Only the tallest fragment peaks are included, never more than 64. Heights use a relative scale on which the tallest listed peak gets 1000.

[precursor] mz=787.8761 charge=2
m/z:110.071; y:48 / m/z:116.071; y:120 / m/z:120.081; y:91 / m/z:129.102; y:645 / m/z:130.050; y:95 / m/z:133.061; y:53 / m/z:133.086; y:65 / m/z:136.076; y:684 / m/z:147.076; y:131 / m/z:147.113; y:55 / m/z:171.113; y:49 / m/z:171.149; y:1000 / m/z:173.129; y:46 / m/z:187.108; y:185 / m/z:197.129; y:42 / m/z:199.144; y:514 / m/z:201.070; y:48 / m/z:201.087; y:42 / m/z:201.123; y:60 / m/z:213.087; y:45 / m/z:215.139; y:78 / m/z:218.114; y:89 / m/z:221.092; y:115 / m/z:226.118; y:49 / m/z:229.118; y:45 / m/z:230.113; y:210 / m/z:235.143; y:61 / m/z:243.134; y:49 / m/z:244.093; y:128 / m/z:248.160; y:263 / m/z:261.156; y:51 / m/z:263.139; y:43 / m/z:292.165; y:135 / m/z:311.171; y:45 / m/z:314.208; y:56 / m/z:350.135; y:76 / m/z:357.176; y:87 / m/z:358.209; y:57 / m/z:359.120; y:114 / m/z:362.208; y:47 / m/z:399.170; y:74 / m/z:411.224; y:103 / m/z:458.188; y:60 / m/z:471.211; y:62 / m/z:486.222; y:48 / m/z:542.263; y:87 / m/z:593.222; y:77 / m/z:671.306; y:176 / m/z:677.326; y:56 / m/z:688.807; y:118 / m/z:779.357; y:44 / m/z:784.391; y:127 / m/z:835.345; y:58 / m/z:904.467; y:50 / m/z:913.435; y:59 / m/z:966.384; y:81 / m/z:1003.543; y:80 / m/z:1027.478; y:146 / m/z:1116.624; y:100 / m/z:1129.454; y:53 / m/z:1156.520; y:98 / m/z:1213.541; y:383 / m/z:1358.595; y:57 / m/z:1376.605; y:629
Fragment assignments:
* 136.076 = Imm-Y
* 171.149 = a2
* 199.144 = b2
* 215.139 = EI-28 internal
* 221.092 = YG internal
* 235.143 = VY-28 internal
* 243.134 = EI internal
* 244.093 = EN internal
* 248.160 = y2
* 263.139 = VY internal
* 292.165 = YK internal
* 350.135 = YGE internal
* 357.176 = NEI internal
* 362.208 = b3
* 411.224 = y3
* 486.222 = ENEI internal
* 542.263 = y4
* 671.306 = y5
* 688.807 = y11^2+
* 779.357 = precursor-17^2+
* 784.391 = y6
* 913.435 = y7
* 1027.478 = y8
* 1156.520 = y9
* 1213.541 = y10
* 1358.595 = y11-18
* 1376.605 = y11
Call: VVYGENEIEMYKT, 99%
Modified residues: none
Theoretical neutral mass: 1573.7334 Da
Mass error: +2.7 ppm
Bonds covered: 10 of 12
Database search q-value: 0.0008
Measured neutral mass: 1573.738 Da
Peptide ends: one end was not made by the enzyme
Order taken from the database: K12-T13

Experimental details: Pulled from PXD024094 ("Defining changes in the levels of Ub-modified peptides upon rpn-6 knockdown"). The sample analysed here came from Caenorhabditis elegans. Study of how proteasome loss changes ubiquitinated peptides in young adult Caenorhabditis elegans. Day-5 adult worms were fed control vector RNAi or rpn-6 RNAi, and diGly-modified peptides were enriched and quantified label-free. Digestion was done with trypsin. For these measurements the instrument was Q Exactive HF and fragmentation was done by HCD.